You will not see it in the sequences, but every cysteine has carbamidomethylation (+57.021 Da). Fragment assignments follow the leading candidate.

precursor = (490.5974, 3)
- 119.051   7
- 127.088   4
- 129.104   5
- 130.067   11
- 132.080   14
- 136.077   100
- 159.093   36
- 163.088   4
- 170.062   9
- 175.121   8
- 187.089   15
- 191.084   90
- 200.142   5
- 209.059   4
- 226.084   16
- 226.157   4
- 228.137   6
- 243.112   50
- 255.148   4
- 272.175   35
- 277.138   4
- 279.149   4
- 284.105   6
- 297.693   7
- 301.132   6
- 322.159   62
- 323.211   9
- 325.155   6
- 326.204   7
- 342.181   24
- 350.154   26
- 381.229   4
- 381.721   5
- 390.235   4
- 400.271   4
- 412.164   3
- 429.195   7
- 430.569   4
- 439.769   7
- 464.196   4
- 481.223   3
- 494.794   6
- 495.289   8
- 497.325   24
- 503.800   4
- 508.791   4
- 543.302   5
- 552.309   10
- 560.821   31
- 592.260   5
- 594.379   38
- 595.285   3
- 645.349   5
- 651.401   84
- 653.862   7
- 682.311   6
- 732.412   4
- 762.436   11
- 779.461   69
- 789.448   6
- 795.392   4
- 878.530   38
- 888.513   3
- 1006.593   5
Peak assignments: 136.077: imm(Y), 159.093: imm(W), 175.121: y1, 200.142: internal QV-CO, 226.157: internal PK, 228.137: internal QV, 243.112: internal NQ, 255.148: y2-NH3, 272.175: y2, 297.693: y5++, 301.132: internal WN, 322.159: a2, 323.211: internal PPK, 326.204: y6++, 342.181: internal NQV, 350.154: b2, 381.721: y7-NH3++, 390.235: y7++, 400.271: y3, 429.195: internal WNQ, 439.769: y8++, 464.196: b3, 495.289: y9-NH3++, 497.325: y4, 503.800: y9++, 552.309: y10-NH3++, 560.821: y10++, 592.260: b4, 594.379: y5, 645.349: y11-NH3++, 651.401: y6, 653.862: y11++, 762.436: y7-NH3, 779.461: y7, 878.530: y8, 1006.593: y9
Likeliest peptide: YWNQVQGPPKPR (confidence 99%)
Formula: C68H100N20O17 | Cleavages seen: 11 of 11 | Source protein: Interleukin-17 receptor C (IL17RC, Q8NAC3) | Position in protein: 309-320 | Protein's organism: Homo sapiens | Neutral mass: 1468.770 Da

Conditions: Organism(s): Homo sapiens. The fragments were produced by HCD.